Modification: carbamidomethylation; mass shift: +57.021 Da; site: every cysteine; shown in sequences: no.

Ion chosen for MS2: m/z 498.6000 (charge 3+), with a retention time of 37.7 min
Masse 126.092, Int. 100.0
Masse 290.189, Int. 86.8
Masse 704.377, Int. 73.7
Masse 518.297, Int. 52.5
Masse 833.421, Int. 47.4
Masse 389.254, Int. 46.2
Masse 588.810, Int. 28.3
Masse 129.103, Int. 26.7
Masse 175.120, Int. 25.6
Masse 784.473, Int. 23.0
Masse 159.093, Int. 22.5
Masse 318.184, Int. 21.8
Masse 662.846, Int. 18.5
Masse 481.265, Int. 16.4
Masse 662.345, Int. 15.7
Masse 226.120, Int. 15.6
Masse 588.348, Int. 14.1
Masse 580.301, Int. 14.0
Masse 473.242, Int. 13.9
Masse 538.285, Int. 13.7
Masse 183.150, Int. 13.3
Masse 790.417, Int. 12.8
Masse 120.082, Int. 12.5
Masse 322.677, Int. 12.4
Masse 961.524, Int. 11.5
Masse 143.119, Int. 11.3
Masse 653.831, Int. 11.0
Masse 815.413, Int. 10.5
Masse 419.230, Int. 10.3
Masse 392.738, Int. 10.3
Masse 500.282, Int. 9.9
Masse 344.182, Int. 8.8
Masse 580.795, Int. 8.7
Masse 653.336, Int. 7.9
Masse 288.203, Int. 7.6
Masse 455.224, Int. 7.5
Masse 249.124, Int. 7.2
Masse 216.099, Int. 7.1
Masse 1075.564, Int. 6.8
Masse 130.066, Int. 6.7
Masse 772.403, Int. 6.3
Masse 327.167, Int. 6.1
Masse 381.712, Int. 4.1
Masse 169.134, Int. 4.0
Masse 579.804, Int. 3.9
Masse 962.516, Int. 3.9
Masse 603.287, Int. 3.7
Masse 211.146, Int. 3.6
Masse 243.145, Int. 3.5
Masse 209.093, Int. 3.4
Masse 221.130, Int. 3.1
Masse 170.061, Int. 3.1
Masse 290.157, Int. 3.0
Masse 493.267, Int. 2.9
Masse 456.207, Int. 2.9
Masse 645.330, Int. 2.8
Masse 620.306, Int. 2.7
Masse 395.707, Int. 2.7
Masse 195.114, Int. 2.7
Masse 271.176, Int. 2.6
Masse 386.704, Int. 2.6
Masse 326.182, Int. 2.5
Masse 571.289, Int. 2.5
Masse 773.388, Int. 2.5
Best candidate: [Acetyl]-KFTNKEWETIR
Reliability: firm, 98%
PTMs: acetylation on the N-terminus
Formula: C68H104N18O20
Monoisotopic mass: 1492.7674 Da
Mass error: +7.2 ppm
Source protein: L-aminoadipate-semialdehyde dehydrogenase-phosphopantetheinyl transferase (AASDHPPT, Q9NRN7)
Species: Homo sapiens
Observed mass: 1492.778 Da
Order not fixed by the main ion series: none
Annotation:
a2	290.19
y5	704.38
y4	518.30
y6	833.42
y3	389.25
y9^2	588.81
y1	175.12
Imm-W	159.09
b2	318.18
y10^2 iso1	662.85
y7^2	481.27
y10^2	662.35
y9-17^2	580.30
int. TNKE	473.24
y8^2	538.29
b6	790.42
Imm-F	120.08
b5-17^2	322.68
y7	961.52
a1	143.12
y10-17^2	653.83
y6-18	815.41
b3	419.23
y4-18	500.28
y5-17^2	344.18
y10-18^2	653.34
y2	288.20
int. FT	249.12
int. TN	216.10
y8	1075.56
b6-18	772.40
y9-18^2	579.80
int. NK	243.15
int. FT-28	221.13
b6^2	395.71
y2-17	271.18
b6-18^2	386.70
b6-17	773.39

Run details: The origin of the sample is Homo sapiens. Digestion: trypsin. Acquired with HCD fragmentation.